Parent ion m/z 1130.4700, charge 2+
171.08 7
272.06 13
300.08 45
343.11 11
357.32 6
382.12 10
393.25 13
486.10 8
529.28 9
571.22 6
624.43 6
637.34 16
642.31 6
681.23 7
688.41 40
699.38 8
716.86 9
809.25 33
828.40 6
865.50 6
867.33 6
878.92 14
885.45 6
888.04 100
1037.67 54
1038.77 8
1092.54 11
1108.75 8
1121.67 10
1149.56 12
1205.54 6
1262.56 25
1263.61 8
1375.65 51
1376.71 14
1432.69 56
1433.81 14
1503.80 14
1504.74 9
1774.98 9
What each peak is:
393.25 → y3 +SMR
637.34 → y5 +ED
809.25 → y7 +GD
1092.54 → y10 +PSV
1149.56 → y11 +G
1262.56 → y12 +P[+15.9949]
1375.65 → y13 +P[+15.9949]
688.41 → y13^2+
1432.69 → y14 +G
716.86 → y14^2+
1503.80 → y15 +A
1774.98 → y18 +P[+15.9949]GT
888.04 → y18^2+
1037.67 → y21^2+ +P[+15.9949]GE
300.08 → b3 +GEP[+15.9949]
357.32 → b4 +G
486.10 → b5 +E
828.40 → b9
885.45 → b10 +G
878.92 → y18-H2O^2+
867.33 → b10-H2O
272.06 → a3
571.22 → a6
1121.67 → precursor-H2O^2+
1263.61 → y12 isotope
1376.71 → y13 isotope
1433.81 → y14 isotope
1504.74 → y15 isotope
Best match: GEP[+15.9949]GEP[+15.9949]GTAGP[+15.9949]P[+15.9949]GPSVGDEDSMR
Match confidence: 0.70
Observed mass: 2258.925 Da

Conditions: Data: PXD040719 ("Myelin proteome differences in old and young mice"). Organism(s): Mus musculus. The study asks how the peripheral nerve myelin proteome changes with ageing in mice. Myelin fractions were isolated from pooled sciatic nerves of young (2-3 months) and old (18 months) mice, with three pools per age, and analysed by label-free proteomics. Recorded for this sample: strain: C57BL/6J; material: sciatic nerve myelin fraction (pooled nerves); extract: myelin isolated by sucrose gradient ultracentrifugation. The digesting enzyme was trypsin. The spectra come from Orbitrap Fusion Lumos, and fragmentation was by HCD. Fragment m/z values are accurate only to about 0.5.